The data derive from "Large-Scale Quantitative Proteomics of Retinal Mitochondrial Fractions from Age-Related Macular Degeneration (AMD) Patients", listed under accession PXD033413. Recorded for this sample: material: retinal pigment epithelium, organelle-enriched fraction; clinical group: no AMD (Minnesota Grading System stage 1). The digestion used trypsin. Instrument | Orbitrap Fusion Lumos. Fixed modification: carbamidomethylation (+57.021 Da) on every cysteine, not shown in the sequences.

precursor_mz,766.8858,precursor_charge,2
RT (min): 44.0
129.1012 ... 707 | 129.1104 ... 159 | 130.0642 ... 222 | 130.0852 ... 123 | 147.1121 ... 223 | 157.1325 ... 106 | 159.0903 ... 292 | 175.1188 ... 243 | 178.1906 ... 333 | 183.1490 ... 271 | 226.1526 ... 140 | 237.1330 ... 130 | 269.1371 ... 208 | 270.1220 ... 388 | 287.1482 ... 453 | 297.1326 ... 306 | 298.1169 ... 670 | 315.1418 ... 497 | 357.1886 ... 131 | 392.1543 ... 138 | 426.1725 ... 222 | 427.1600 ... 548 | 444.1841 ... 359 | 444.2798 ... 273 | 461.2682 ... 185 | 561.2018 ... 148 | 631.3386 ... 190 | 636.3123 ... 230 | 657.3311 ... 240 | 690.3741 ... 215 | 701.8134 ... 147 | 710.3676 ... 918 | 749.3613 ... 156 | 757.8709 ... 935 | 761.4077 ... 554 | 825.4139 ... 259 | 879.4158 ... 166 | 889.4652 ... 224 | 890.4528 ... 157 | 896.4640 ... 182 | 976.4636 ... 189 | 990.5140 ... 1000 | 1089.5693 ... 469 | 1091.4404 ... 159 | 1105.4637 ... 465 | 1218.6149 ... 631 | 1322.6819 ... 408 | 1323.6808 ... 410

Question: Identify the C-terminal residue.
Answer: It is lysine (K).

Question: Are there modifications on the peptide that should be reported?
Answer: None to report.

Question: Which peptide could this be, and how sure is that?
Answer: QWEVTQATQNTVK
Match confidence: 0.99
Alternative assignments: none

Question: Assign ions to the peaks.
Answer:
y1-18 129.1012
y1-17 130.0852
y1 147.1121
imm. W 159.0903
a2 287.1482
b2-18 297.1326
b2-17 298.1169
b2 315.1418
b3-18 426.1725
b3-17 427.1600
b3 444.1841
y4 461.2682
y6 690.3741
p-18^2 757.8709
y7 761.4077
y8 889.4652
y9 990.5140
y10 1089.5693
y11 1218.6149

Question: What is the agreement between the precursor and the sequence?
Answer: Calculated m/z 766.8888 implies an error of -3.9 ppm.

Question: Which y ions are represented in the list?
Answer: y1, y4, y6, y7, y8, y9, y10 and y11.

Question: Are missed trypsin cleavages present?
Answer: The peptide contains none.

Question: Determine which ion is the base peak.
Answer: What appears at m/z 990.5140 is y9, namely the last 9 residues (TQATQNTVK), charge 1+.